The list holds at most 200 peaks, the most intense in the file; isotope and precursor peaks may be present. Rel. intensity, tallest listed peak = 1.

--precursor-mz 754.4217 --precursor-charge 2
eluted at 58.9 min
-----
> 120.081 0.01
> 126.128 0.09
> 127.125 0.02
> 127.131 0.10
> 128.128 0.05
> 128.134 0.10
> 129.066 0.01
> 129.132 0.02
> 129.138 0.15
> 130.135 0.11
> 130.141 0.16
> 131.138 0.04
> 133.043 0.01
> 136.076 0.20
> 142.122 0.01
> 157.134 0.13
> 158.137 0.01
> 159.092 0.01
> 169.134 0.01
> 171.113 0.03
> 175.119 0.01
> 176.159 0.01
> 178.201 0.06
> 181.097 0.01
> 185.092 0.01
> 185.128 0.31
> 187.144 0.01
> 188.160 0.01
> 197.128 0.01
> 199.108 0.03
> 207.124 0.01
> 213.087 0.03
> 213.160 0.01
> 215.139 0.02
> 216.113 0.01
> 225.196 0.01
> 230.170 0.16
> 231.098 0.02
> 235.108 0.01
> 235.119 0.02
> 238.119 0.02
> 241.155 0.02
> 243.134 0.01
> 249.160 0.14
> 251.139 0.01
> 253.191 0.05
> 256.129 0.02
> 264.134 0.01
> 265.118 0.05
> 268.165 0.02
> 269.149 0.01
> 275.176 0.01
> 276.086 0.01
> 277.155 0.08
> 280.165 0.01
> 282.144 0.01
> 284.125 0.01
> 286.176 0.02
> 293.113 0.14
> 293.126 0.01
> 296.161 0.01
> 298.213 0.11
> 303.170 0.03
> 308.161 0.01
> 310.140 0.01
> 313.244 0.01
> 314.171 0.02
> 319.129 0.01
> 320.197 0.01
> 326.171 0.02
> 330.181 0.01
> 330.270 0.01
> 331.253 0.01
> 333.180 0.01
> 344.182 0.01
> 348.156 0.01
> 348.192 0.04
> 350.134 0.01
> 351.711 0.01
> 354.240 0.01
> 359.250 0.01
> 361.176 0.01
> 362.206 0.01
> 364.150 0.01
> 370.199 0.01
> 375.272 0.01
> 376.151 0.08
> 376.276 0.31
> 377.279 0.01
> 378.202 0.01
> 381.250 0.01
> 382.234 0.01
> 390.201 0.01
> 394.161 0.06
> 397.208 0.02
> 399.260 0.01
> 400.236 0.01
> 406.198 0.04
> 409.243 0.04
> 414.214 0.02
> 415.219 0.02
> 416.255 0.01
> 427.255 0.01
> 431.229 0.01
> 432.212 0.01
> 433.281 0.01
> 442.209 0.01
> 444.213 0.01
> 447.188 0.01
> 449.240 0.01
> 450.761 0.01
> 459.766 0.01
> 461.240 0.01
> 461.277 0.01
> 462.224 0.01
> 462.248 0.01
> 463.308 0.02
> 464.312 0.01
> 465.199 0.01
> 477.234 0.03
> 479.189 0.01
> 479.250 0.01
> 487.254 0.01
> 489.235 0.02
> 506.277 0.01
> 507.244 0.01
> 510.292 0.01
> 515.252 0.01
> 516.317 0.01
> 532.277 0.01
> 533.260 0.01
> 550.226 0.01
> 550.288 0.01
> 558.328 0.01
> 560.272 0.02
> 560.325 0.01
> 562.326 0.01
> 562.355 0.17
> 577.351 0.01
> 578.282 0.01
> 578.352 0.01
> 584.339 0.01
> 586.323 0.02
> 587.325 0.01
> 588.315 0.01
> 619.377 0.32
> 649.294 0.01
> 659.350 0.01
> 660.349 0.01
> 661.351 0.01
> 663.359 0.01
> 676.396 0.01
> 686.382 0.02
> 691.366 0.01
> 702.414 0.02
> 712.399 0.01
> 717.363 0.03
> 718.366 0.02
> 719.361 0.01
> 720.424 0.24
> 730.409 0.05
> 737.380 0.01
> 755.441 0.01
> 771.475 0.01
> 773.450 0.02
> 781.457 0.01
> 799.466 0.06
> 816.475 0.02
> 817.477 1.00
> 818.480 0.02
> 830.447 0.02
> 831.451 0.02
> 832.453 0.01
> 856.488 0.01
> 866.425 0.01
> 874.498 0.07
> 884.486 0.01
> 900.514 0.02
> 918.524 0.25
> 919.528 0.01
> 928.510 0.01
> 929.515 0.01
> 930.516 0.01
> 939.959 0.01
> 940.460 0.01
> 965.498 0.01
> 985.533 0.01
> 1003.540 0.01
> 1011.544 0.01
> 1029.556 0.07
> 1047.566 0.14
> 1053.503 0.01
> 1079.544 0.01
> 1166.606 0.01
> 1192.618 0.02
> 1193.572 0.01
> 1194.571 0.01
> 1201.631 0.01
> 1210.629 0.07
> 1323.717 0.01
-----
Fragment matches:
m/z 376.276: y1 +K(tmt)
m/z 562.355: y2 +W
m/z 619.377: y3 +G
m/z 720.424: y4 +T
m/z 817.477: y5 +P
m/z 409.243: y5^2
m/z 918.524: y6 +T
m/z 459.766: y6^2
m/z 1047.566: y7 +E
m/z 1210.629: y8 +Y
m/z 1323.717: y9 +L
m/z 185.128: b2 +IA
m/z 298.213: b3 +L
m/z 461.277: b4 +Y
m/z 691.366: b6 +ET
m/z 359.250: y1-NH3
m/z 702.414: y4-H2O
m/z 799.466: y5-H2O
m/z 400.236: y5-H2O^2
m/z 900.514: y6-H2O
m/z 450.761: y6-H2O^2
m/z 1029.556: y7-H2O
m/z 1192.618: y8-H2O
m/z 157.134: a2
m/z 433.281: a4
m/z 171.113: internal TP-CO
m/z 181.097: internal TP-H2O
m/z 199.108: internal TP
m/z 213.087: internal ET-H2O
m/z 231.098: internal ET
m/z 238.119: internal PTG-H2O
m/z 249.160: internal LY-CO
m/z 256.129: internal PTG
m/z 265.118: internal YE-CO
m/z 277.155: internal LY
m/z 293.113: internal YE
m/z 348.192: internal ALY
m/z 376.151: internal YET-H2O
m/z 394.161: internal YET
m/z 406.198: internal LYE
m/z 442.209: internal PTGW
m/z 477.234: internal ALYE
m/z 507.244: internal LYET
m/z 136.076: imm(Y)
m/z 159.092: imm(W)
m/z 230.170: intact tag
m/z 126.128: reporter ion
m/z 127.125: reporter ion
m/z 127.131: reporter ion
m/z 128.128: reporter ion
m/z 128.134: reporter ion
m/z 129.132: reporter ion
m/z 129.138: reporter ion
m/z 130.135: reporter ion
m/z 130.141: reporter ion
m/z 131.138: reporter ion
m/z 158.137: a2 iso1
m/z 377.279: y1 iso1
m/z 818.480: y5 iso1
m/z 919.528: y6 iso1
Assignment: IALYETPTGWK(tmt)
Confidence in the match: firm
Mods: a TMT 6/10/11-plex tag on K11 | Elemental formula: C69[13C]4H111N14[15N]O19 | Theoretical neutral mass: 1506.8285 Da | Error: +0.2 ppm | Explained intensity: 77% | Backbone bonds with an ion: 9 of 10 | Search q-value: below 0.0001 | Organism: Mus musculus | Order not shown by the fragments: I1-A2

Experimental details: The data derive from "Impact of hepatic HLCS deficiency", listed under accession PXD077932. Sample origin: Mus musculus. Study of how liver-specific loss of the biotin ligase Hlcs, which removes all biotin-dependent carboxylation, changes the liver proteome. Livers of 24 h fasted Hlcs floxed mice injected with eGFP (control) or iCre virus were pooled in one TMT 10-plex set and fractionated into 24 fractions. Digestion: trypsin. Instrument = Orbitrap Fusion Lumos; fragmentation = HCD.